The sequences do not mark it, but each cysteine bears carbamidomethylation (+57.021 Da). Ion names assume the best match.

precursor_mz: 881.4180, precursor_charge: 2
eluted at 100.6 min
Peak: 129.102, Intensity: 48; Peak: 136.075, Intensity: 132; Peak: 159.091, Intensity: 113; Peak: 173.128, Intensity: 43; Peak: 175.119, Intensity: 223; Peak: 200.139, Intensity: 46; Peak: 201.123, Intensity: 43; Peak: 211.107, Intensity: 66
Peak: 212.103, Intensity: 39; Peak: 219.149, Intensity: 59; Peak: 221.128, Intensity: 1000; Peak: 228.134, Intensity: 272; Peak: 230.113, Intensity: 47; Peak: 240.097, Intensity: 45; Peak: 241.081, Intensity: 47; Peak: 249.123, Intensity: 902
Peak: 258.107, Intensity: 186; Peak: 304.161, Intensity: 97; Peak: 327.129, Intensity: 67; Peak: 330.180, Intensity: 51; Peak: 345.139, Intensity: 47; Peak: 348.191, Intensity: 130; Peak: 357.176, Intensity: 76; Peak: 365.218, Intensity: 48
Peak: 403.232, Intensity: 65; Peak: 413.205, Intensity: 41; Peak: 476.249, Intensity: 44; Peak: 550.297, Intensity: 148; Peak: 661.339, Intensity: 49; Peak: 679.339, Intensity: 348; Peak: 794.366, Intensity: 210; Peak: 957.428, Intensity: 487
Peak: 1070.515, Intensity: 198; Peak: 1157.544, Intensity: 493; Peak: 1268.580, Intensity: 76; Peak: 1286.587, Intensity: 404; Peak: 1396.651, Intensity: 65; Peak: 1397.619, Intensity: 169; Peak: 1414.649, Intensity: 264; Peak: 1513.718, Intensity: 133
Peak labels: 175.119 y1 +R, 304.161 y2 +E, 403.232 y3 +V, 550.297 y4 +F, 679.339 y5 +E, 794.366 y6 +D, 957.428 y7 +Y, 1070.515 y8 +I, 1157.544 y9 +S, 1286.587 y10 +E, 1414.649 y11 +Q, 1513.718 y12 +V, 249.123 b2 +TF, 348.191 b3 +V, 476.249 b4 +Q, 1268.580 y10-H2O, 1397.619 y11-NH3, 330.180 b3-H2O, 221.128 a2, 173.128 int SI-CO, 200.139 int VQ-CO, 201.123 int SI, 228.134 int VQ, 230.113 int QE-CO, 240.097 int QE-H2O, 258.107 int QE, 327.129 int QES-H2O, 345.139 int QES, 357.176 int VQE, 136.075 Imm-Y
Match: TFVQESIYDEFVER
Confidence: confident
Alternatives: -
Chemical formula: C80H116N18O27
Calculated monoisotopic mass: 1760.8257 Da
Precursor mass error: -2.4 ppm
Bonds covered: 12 of 13
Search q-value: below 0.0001
Precursor neutral mass: 1760.821 Da

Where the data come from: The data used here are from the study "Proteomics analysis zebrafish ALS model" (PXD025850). Sample species: Danio rerio. Recorded for this sample: material: whole larvae; time: 6 days post fertilization. Enzymatic digestion was performed using trypsin. The measurements were made on Q Exactive.